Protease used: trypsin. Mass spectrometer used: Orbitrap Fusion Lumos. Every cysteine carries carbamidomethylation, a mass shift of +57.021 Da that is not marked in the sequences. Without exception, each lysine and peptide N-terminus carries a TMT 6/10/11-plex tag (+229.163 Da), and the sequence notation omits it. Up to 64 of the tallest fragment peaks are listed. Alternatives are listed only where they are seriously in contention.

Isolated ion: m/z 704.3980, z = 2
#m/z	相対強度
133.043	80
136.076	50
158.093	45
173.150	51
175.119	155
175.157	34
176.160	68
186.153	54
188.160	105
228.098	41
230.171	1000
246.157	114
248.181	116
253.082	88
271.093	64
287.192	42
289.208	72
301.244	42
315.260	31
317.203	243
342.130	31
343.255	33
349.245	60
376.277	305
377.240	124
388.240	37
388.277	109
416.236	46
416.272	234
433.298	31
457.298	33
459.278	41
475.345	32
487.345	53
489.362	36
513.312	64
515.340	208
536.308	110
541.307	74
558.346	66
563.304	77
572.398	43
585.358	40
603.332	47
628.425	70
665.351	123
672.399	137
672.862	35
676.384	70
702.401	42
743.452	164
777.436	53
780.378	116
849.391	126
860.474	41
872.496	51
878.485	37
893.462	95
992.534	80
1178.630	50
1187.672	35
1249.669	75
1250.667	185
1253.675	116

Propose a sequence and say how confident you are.
SVVIDECK - 0.90

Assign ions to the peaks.
* 133.043 = imm. C(cam)
* 230.171 = intact tag
* 289.208 = a(1)+
* 317.203 = b(1)+
* 376.277 = y(1)+
* 388.277 = a(2)+
* 416.272 = b(2)+
* 487.345 = a(3)+
* 515.340 = b(3)+
* 536.308 = y(2)+
* 628.425 = b(4)+
* 665.351 = y(3)+
* 743.452 = b(5)+
* 780.378 = y(4)+
* 872.496 = b(6)+
* 893.462 = y(5)+
* 992.534 = y(6)+